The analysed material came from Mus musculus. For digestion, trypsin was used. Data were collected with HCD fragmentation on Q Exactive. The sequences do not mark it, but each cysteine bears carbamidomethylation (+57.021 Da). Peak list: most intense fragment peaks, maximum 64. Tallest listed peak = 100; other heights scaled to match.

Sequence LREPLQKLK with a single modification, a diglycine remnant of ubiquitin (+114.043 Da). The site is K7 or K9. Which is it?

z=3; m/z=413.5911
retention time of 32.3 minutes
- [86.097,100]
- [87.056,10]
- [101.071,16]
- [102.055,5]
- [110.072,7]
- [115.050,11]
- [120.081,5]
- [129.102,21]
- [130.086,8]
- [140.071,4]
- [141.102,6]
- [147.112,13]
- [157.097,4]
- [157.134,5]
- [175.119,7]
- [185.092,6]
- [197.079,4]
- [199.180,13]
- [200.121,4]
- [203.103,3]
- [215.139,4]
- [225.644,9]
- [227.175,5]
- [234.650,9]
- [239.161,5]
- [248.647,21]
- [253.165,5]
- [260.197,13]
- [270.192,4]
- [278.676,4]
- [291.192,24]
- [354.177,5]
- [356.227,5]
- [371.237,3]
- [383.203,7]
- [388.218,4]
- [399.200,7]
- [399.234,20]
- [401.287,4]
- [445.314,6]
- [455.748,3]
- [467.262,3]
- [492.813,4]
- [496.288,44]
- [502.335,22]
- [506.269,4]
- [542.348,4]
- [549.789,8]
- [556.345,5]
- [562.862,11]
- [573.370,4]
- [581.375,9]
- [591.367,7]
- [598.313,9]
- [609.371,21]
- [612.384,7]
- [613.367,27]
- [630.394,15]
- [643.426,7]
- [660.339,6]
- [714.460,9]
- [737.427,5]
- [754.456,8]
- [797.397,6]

With the modification on K7 there is a fit to y1 at 147.112 and y2 at 260.197; with it on K9 there is not. Answer: K7 (LREPLQK[GG]LK).

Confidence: confident
Ion assignments: imm L/I at 86.097 | imm Q at 101.071 | imm E at 102.055 | y1-H2O at 129.102 | y1-NH3 at 130.086 | y1 at 147.112 | b3++ at 200.121 | b4++ at 248.647 | b2-NH3 at 253.165 | y2 at 260.197 | b2 at 270.192 | internal K[GG]L at 356.227 | a3 at 371.237 | internal REP at 383.203 | b3 at 399.234 | b4 at 496.288 | y3 at 502.335 | a5 at 581.375 | b5-H2O at 591.367 | b5 at 609.371 | y4-H2O at 612.384 | y4-NH3 at 613.367 | y4 at 630.394 | b6 at 737.427